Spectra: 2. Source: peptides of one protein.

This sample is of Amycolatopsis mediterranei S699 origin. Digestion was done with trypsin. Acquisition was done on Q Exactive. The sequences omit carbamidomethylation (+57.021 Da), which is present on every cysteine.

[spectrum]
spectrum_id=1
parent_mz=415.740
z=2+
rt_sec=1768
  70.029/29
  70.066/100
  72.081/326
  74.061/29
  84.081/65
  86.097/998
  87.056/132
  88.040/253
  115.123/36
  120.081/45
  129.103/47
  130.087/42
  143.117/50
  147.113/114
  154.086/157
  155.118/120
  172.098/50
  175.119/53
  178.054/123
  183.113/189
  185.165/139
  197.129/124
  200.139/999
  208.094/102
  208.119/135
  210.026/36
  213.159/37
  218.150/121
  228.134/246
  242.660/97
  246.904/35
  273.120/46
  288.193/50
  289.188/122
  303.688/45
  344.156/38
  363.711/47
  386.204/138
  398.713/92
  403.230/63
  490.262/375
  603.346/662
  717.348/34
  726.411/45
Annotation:
| m/z | ion |
|---|---|
| 84.081 | imm K-NH3 |
| 86.097 | imm L/I |
| 87.056 | a1 |
| 129.103 | y1-H2O |
| 130.087 | y1-NH3 |
| 147.113 | y1 |
| 200.139 | a2 |
| 218.150 | y2 |
| 228.134 | b2 |
| 273.120 | internal-SNA |
| 289.188 | y3 |
| 344.156 | internal-SNAA |
| 386.204 | y4-NH3 |
| 403.230 | y4 |
| 490.262 | y5 |
| 603.346 | y6 |
Top candidate: NLLSNAAK - firm

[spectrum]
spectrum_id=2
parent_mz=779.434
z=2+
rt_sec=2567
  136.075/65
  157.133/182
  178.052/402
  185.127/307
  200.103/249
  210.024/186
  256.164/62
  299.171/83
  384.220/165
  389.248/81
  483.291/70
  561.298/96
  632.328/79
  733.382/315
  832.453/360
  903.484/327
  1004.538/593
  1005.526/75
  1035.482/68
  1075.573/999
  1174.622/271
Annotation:
| m/z | ion |
|---|---|
| 157.133 | a2 |
| 185.127 | b2 |
| 200.103 | internal-AQ |
| 256.164 | b3 |
| 299.171 | internal-AQV |
| 384.220 | b4 |
| 389.248 | y3 |
| 483.291 | b5 |
| 561.298 | y5 |
| 632.328 | y6 |
| 733.382 | y7 |
| 832.453 | y8 |
| 903.484 | y9 |
| 1004.538 | y10 |
| 1075.573 | y11 |
| 1174.622 | y12 |
Top candidate: AIAQVATAVTAGDLTR - firm

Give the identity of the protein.
Circadian input-output histidine kinase CikA (RAM_34820, A0A9R0P368).